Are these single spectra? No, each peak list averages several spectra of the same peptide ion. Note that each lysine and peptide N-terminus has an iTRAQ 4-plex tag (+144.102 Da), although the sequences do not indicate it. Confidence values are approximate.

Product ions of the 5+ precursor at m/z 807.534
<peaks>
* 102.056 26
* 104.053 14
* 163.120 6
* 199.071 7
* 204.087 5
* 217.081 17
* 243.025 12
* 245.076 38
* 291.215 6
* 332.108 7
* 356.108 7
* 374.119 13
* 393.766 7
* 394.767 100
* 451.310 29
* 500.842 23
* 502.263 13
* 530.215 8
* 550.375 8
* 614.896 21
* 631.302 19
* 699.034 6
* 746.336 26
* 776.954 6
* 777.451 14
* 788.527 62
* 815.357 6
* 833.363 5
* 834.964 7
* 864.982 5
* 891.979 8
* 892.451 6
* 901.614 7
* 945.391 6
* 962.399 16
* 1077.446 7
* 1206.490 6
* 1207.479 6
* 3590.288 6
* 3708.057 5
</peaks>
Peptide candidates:
1. EVEEDSEDEEMS[Phospho]EDEDDS[Phospho]SGEEEVVIPQKK, less likely
2. EVEEDSEDEEMS[Phospho]EDEDDSS[Phospho]GEEEVVIPQKK, less likely
3. EVEEDSEDEEMSEDEDDS[Phospho]S[Phospho]GEEEVVIPQKK, less likely
Source protein: Nucleolin (Ncl, P09405) | Species: Mus musculus
Fragment ions (top candidate): 291.215 [y1+]; 788.527 [y4+]; 394.767 [y4++]; 901.614 [y5+]; 451.310 [y5++]; 500.842 [y6++]; 550.375 [y7++]; 614.896 [y8++]; 502.263 [b3+]; 631.302 [b4+]; 746.336 [b5+]; 833.363 [b6+]; 962.399 [b7+]; 1077.446 [b8+]; 1206.490 [b9+]; 815.357 [b6-H2O+]; 199.071 [int(SE-H2O)]; 217.081 [int(SE)]; 245.076 [int(ED)]; 332.108 [int(EDS)]; 356.108 [int(EED-H2O)]; 374.119 [int(EED)]; 102.056 [immonium E]; 104.053 [immonium M]; 1207.479 [b9+ 13C]

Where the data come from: The sample material stems from Mus musculus. MS2 fragmentation method: HCD.